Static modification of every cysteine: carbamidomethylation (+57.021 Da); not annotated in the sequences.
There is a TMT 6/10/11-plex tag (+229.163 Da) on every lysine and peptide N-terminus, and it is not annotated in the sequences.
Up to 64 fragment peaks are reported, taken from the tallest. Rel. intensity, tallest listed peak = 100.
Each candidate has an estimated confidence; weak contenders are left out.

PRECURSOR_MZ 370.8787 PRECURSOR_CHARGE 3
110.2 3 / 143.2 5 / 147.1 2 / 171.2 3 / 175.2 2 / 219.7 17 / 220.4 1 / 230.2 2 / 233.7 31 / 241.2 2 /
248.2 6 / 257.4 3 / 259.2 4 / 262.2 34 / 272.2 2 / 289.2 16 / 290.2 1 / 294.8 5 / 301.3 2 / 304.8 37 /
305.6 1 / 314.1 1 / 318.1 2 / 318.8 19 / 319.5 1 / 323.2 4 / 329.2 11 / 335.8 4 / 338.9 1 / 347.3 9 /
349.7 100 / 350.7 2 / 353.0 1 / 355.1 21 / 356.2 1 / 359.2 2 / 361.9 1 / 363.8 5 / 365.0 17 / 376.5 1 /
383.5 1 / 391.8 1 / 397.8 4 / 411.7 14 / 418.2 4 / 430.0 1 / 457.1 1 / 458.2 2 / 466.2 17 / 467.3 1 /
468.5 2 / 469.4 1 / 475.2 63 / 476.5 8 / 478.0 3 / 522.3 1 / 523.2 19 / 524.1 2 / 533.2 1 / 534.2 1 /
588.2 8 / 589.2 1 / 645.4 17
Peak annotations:
289.2	y2
418.2	y3
475.2	y4
588.2	y5
294.8	y5++
645.4	y6
323.2	y6++
329.2	b1
466.2	b2
233.7	b2++
523.2	b3
262.2	b3++
318.8	b4++
347.3	b5++
411.7	b6++
365.0	precursor-H2O+++
110.2	imm(H)
467.3	b2 iso1
524.1	b3 iso1
589.2	y5 iso1
Likeliest peptide: VHGLGENR, 0.99
Modified residues: only the fixed ones | Molecular formula: C44[13C]4H80N15[15N]O14 | Precursor mass error: -0.2 ppm | Intensity explained: 53% | Bonds covered: 6 of 7 | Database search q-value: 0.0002 | Source protein: HECT E3 ubiquitin ligase (PAPYR_1323, A0ABQ8UTH5) | Protein positions: 4497-4504 | Organism: Paratrimastix pyriformis

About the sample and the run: Taxon: Paratrimastix pyriformis. Sample conditions: material: cells; tmt channels: differential centrifugation subcellular fractions (LOPIT). Cleaved with trypsin. Fragmentation by CID; spectra measured on Orbitrap Fusion. MS2 resolution: low (0.5 m/z tolerance).